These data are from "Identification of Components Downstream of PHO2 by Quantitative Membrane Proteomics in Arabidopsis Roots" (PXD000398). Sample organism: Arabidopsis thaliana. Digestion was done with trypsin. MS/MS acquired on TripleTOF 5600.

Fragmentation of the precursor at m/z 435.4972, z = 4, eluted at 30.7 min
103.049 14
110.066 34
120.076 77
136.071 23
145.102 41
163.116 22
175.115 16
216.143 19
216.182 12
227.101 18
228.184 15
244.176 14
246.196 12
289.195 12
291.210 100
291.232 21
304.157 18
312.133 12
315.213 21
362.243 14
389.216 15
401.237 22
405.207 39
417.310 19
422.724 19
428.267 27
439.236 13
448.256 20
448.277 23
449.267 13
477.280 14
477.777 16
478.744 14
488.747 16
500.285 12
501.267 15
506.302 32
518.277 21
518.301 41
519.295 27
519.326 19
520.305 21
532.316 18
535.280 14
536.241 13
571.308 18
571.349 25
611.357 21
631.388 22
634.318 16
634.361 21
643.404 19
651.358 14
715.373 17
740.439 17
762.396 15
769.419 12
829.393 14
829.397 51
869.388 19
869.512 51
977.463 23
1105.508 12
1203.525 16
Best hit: (+144.10)-K(+144.10)PEPVDGPLLTER (0.90)
Chemical formula: C72[13C]6H131N19[15N]2O23; Calculated mass: 1737.9869 Da; Precursor mass error: -15.6 ppm; Intensity explained: 17%; Observed mass: 1737.960 Da
Interpreted peaks:
103.049 14 ?
110.066 34 ?
120.076 77 ?
136.071 23 ?
145.102 41 ?
163.116 22 ?
175.115 16 y(1)
216.143 19 ?
216.182 12 ?
227.101 18 ?
228.184 15 ?
244.176 14 ?
246.196 12 ?
289.195 12 ?
291.210 100 ?
291.232 21 ?
304.157 18 y(2)
312.133 12 ?
315.213 21 ?
362.243 14 ?
389.216 15 ?
401.237 22 ?
405.207 39 y(3)
417.310 19 b(1)
422.724 19 ?
428.267 27 ?
439.236 13 ?
448.256 20 ?
448.277 23 ?
449.267 13 ?
477.280 14 ?
477.777 16 b(6)(2+)
478.744 14 ?
488.747 16 ?
500.285 12 y(9)(2+)
501.267 15 y(4)-17
506.302 32 ?
518.277 21 ?
518.301 41 y(4)
519.295 27 ?
519.326 19 ?
520.305 21 ?
532.316 18 ?
535.280 14 ?
536.241 13 ?
571.308 18 ?
571.349 25 ?
611.357 21 b(9)(2+)
631.388 22 y(5)
634.318 16 ?
634.361 21 ?
643.404 19 b(3)
651.358 14 ?
715.373 17 ?
740.439 17 ?
762.396 15 ?
769.419 12 ?
829.393 14 ?
829.397 51 ?
869.388 19 ?
869.512 51 ?
977.463 23 ?
1105.508 12 ?
1203.525 16 ?